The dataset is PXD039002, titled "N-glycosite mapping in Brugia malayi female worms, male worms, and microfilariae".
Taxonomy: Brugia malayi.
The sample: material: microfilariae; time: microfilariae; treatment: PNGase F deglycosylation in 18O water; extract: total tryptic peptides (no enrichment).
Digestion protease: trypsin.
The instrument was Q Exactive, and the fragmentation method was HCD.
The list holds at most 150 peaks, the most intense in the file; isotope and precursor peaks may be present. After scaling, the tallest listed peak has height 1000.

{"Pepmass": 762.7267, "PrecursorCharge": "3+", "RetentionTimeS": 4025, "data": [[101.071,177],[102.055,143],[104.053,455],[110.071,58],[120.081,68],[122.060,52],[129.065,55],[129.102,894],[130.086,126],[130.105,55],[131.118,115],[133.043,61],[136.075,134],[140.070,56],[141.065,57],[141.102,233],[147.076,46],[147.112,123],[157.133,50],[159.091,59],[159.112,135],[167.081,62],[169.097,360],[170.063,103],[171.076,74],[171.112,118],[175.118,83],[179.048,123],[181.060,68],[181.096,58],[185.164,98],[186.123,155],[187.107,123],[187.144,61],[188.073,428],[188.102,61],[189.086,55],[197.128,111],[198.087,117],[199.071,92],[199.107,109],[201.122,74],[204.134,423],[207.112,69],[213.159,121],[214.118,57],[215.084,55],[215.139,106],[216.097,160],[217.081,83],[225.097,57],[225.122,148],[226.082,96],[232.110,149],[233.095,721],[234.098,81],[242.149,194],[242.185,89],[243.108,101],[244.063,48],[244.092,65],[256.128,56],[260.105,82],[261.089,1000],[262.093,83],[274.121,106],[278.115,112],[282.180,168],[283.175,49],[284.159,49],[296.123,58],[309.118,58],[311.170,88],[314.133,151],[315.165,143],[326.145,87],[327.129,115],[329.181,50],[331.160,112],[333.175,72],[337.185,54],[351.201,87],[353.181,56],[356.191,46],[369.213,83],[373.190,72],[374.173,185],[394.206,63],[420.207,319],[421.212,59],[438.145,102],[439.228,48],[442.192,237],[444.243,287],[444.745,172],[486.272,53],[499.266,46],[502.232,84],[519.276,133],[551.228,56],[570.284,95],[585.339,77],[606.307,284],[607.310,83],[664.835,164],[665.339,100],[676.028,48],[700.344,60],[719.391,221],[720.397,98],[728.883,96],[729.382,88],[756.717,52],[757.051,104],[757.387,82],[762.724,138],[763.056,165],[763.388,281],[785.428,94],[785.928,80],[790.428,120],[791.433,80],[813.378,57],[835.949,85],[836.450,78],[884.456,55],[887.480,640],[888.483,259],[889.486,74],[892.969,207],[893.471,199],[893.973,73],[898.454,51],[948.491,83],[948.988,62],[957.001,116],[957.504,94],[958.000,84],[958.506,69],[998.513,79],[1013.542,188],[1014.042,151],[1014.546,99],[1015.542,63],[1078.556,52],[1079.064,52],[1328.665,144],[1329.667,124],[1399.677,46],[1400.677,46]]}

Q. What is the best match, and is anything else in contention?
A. MELQNTLKPTDQPALSVSEGK
Match probability: 0.99

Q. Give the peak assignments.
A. 147.112 y1 | 204.134 y2 | 333.175 y3 | 420.207 y4 | 519.276 y5 | 606.307 y6 | 719.391 y7 | 790.428 y8 | 887.480 y9 | 444.243 y9 2+ | 1328.665 y13 | 664.835 y13 2+ | 728.883 y14 2+ | 785.428 y15 2+ | 835.949 y16 2+ | 892.969 y17 2+ | 957.001 y18 2+ | 1013.542 y19 2+ | 676.028 y19 3+ | 261.089 b2 | 374.173 b3 | 502.232 b4 | 1399.677 b12 | 700.344 b12 2+ | 884.456 b16 2+ | 129.102 y1-H2O | 130.086 y1-NH3 | 186.123 y2-H2O | 187.107 y2-NH3 | 315.165 y3-H2O | 998.513 y10-NH3 | 499.266 y10-H2O 2+ | 948.491 y18-NH3 2+ | 813.378 b7-NH3 | 233.095 a2 | 756.717 precursor-H2O 3+ | 757.051 precursor-NH3 3+ | 762.724 precursor 3+ | 141.102 int PA-CO | 169.097 int PA | 171.112 int PT-CO | 181.096 int PT-H2O | 187.144 int TL-CO | 188.102 int NT-CO | 189.086 int TD-CO | 197.128 int TL-H2O | 198.087 int NT-H2O | 199.071 int TD-H2O | 199.107 int PT | 201.122 int LS | 215.139 int TL | 216.097 int NT | 217.081 int TD | 242.149 int LQ | 242.185 int LK | 243.108 int QN | 244.092 int DQ | 282.180 int PAL | 296.123 int PTD-H2O | 311.170 int NTL-H2O | 314.133 int PTD | 329.181 int NTL | 356.191 int LQN | 369.213 int PALS | 442.192 int PTDQ | 101.071 imm. Q | 102.055 imm. E | 104.053 imm. M | 130.105 y1-H2O isotope | 234.098 a2 isotope | 262.093 b2 isotope | 421.212 y4 isotope | 444.745 y9 2+ isotope | 607.310 y6 isotope | 665.339 y13 2+ isotope | 720.397 y7 isotope | 729.382 y14 2+ isotope | 757.387 precursor-NH3 3+ isotope | 763.056 precursor 3+ isotope | 763.388 precursor 3+ 2nd isotope | 785.928 y15 2+ isotope | 791.433 y8 isotope | 836.450 y16 2+ isotope | 888.483 y9 isotope | 889.486 y9 2nd isotope | 893.471 y17 2+ isotope | 893.973 y17 2+ 2nd isotope | 948.988 y18-NH3 2+ isotope | 957.504 y18 2+ isotope | 958.000 y18 2+ 2nd isotope | 958.506 y18 2+ 3rd isotope | 1014.042 y19 2+ isotope | 1014.546 y19 2+ 2nd isotope | 1329.667 y13 isotope | 1400.677 b12 isotope